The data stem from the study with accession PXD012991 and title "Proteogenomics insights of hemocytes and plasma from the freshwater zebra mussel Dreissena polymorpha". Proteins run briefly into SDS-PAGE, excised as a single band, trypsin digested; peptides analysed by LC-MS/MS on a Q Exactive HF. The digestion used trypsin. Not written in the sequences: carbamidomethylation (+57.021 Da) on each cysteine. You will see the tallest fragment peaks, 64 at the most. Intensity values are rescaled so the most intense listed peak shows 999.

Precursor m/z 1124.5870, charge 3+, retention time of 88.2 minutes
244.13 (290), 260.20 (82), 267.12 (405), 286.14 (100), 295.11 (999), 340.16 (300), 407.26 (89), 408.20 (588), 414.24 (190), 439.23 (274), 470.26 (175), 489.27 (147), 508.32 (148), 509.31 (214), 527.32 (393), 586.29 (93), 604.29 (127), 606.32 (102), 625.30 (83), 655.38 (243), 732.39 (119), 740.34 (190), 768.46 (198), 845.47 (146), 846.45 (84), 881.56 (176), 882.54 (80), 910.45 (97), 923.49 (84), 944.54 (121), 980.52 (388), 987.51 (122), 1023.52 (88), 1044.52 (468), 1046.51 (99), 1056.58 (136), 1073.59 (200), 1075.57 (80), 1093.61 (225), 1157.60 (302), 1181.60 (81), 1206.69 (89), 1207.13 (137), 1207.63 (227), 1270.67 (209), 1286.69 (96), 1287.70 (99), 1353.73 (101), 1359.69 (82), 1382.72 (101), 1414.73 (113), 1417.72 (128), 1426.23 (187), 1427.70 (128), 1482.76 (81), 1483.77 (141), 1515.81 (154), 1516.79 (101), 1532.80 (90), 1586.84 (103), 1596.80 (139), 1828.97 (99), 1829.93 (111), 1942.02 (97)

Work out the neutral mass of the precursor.
3370.739 Da. Working: subtract the proton mass 1.00728 from the m/z, then multiply by 3.

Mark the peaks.
489.27: y5+; 604.29: y6+ +D; 845.47: y8+ +LK; 944.54: y9+ +V; 1073.59: y10+ +E; 1286.69: y12+ +NV; 1414.73: y13+ +Q; 1515.81: y14+ +T; 1586.84: y15+ +A; 1828.97: y17+ +NQ; 1942.02: y18+ +I; 1056.58: y20++ +GI; 1207.13: y22++ +WD; 1426.23: y26++; 1482.76: y27++ +L; 295.11: b2+ +YM; 408.20: b3+ +L; 732.39: b6+ +LPN; 414.24: y4-H2O+; 586.29: y6-H2O+; 1417.72: y26-NH3++; 267.12: a2+; 286.14: int(DGI); 340.16: int(PNQ); 439.23: int(PNQV); 740.34: int(PNQVWD); 1207.63: y22++ 13C; 1287.70: y12+ 13C

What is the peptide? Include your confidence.
YMLLPNQVWDGIINQATQNVEVLKDGDAVK - 0.99

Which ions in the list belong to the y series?
y5, y6, y8, y9, y10, y12, y13, y14, y15, y17, y18, y20, y22, y26 and y27.

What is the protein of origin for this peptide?
Exportin-1 (DPMN_071396, A0A9D4BW74), residues 650 to 679.

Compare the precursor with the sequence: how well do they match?
We calculate m/z 1124.5817, so the error is +4.8 ppm.

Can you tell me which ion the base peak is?
mz=295.11; ion=b2+; description=the first 2 residues (YM), charge 1+